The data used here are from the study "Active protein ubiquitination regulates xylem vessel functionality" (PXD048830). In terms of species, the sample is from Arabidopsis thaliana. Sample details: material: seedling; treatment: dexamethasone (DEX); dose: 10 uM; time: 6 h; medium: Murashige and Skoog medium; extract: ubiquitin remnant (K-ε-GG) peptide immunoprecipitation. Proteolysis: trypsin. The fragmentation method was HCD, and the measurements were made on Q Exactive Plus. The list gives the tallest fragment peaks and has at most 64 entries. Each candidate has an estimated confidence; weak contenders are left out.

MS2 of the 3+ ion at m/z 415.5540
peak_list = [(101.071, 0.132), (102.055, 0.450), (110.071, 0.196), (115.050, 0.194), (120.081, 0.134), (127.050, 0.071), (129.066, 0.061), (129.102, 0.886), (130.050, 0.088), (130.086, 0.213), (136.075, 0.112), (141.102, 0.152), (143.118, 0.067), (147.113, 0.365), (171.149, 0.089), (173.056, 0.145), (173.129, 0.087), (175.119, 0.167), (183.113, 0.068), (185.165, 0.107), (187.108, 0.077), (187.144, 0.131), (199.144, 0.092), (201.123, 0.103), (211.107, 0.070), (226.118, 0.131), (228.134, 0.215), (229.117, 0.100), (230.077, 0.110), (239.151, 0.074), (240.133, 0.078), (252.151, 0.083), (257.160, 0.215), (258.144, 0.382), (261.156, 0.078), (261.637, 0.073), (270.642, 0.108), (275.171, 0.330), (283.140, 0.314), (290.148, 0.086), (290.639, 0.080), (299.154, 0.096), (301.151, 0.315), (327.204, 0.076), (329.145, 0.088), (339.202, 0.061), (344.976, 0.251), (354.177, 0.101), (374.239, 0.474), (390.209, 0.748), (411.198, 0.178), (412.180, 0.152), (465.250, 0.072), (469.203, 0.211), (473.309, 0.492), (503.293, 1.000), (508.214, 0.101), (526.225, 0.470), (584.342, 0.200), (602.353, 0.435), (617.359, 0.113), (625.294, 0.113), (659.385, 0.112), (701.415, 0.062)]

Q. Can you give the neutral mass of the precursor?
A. Using (m/z − 1.00728) × 3, the mass is 1243.640 Da.

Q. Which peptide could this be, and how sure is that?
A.
1) EGK[GG]DVEVVQK, 0.99

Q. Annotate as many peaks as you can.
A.
m/z 129.102: y1-H2O
m/z 473.309: y4
m/z 374.239: y3
m/z 526.225: b4-H2O
m/z 102.055: a1
m/z 602.353: y5
m/z 258.144: y2-NH3
m/z 147.113: y1
m/z 275.171: y2
m/z 257.160: y2-H2O
m/z 130.086: y1-NH3
m/z 584.342: y5-H2O
m/z 411.198: b3-H2O
m/z 412.180: b3-NH3
m/z 101.071: imm. Q
m/z 625.294: b5-H2O
m/z 327.204: int VVQ
m/z 701.415: y6

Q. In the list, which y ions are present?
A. y1, y2, y3, y4, y5 and y6.

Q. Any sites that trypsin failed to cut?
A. Zero.

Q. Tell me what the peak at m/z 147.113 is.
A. The peak at m/z 147.113 belongs to y1, i.e. the last residue (K), charge 1+.